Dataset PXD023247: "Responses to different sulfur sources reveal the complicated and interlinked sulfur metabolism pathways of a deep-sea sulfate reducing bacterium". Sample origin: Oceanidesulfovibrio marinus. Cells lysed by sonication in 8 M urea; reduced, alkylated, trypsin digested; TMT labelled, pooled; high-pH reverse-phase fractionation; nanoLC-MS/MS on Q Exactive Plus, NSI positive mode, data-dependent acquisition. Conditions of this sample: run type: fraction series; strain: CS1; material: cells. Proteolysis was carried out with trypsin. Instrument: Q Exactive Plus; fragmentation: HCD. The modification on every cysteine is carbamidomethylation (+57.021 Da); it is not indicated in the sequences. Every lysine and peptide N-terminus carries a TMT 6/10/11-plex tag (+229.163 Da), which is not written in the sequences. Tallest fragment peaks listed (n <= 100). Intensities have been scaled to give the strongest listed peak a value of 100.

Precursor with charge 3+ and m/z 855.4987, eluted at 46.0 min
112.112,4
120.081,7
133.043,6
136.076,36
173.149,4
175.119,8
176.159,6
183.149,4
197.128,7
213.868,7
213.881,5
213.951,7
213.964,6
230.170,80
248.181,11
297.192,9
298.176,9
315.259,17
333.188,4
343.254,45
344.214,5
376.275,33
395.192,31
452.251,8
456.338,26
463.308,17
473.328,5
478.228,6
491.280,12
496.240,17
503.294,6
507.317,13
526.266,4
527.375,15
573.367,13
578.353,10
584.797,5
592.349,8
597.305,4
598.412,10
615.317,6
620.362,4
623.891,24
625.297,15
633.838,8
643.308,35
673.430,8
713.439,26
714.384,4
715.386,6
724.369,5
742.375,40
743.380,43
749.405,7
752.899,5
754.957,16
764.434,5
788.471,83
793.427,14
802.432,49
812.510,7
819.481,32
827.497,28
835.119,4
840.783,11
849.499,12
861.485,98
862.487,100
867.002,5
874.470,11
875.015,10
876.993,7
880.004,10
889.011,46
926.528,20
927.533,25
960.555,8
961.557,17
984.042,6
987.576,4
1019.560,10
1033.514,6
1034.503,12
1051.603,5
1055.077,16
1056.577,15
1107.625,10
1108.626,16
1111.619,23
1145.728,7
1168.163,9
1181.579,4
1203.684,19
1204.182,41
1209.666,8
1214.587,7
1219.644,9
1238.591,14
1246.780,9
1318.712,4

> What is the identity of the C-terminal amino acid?
That is lysine (K).

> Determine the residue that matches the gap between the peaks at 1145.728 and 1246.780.
Gap of 101.052 observed, consistent with residue mass 101.048 for threonine (T).

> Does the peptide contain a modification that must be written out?
Negative.

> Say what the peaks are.
376.28,y1
463.31,y2
592.35,y3
788.47,y5
1145.73,y6
573.37,y6 2+
1246.78,y7
623.89,y7 2+
673.43,y8 2+
754.96,y9 2+
819.48,y10 2+
876.99,y11 2+
926.53,y12 2+
984.04,y13 2+
1019.56,y14 2+
1055.08,y15 2+
1111.62,y16 2+
343.25,b1
456.34,b2
527.38,b3
598.41,b4
713.44,b5
812.51,b6
927.53,b7
1056.58,b8
1219.64,b9
1318.71,b10
889.01,b12 2+
880.00,b12-H2O 2+
315.26,a1
849.50,precursor-H2O 3+
136.08,imm Y
230.17,whole tag

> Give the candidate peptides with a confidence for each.
ILAADVDEYVTKPVESK [confident, 99%]

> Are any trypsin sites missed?
None present.